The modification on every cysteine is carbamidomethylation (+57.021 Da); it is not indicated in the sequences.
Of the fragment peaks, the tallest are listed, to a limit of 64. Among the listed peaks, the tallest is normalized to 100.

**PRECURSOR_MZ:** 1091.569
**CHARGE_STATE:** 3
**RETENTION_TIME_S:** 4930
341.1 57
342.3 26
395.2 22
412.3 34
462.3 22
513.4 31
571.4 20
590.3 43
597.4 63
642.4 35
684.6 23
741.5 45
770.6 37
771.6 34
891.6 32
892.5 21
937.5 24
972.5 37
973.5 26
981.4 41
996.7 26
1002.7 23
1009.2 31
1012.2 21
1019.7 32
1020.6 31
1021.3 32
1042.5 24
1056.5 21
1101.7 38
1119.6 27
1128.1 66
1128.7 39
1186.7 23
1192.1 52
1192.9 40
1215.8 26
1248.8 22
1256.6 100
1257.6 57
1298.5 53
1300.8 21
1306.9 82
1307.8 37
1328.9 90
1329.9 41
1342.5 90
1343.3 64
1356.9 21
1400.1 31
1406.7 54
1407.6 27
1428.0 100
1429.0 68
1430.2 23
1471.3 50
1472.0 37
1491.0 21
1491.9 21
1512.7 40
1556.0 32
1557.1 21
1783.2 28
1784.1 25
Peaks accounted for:
  462.3 y4
  590.3 y5 +Q
  891.6 y8 +ETA
  1019.7 y9 +Q
  1491.0 y13
  597.4 b5
  684.6 b6 +S
  1101.7 b10
  1215.8 b11 +N
  1328.9 b12 +L
  1428.0 b13 +V
  1556.0 b14 +Q
  1783.2 b16 +NL
  1128.1 b20++
  1192.1 b21++ +Q
  1256.6 b22++ +E
  1306.9 b23++ +T
  1342.5 b24++ +A
  1406.7 b25++ +Q
  1300.8 a12
  892.5 y8 isotope
  1329.9 b12 isotope
  1429.0 b13 isotope
  1491.9 y13 isotope
  1557.1 b14 isotope
  1784.1 b16 isotope
Candidates:
1) IRTIISSSNENLVQNLKETLQETAQETVN [99%]
Elemental formula: C137H234N40O52
Share of listed intensity explained: 49%
Cleavages seen: 14 of 28
Organism: Ovis aries
Observed mass: 3271.685 Da

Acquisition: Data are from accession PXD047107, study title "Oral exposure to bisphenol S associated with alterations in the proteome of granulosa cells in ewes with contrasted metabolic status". Sample from Ovis aries. The sample: strain: Ile-de-France; material: granulosa cells from preovulatory follicles; fraction: gel band 3. The peptides result from digestion with trypsin. Acquisition instrument: LTQ Orbitrap Velos. Expect fragment mass errors of up to 0.5 m/z.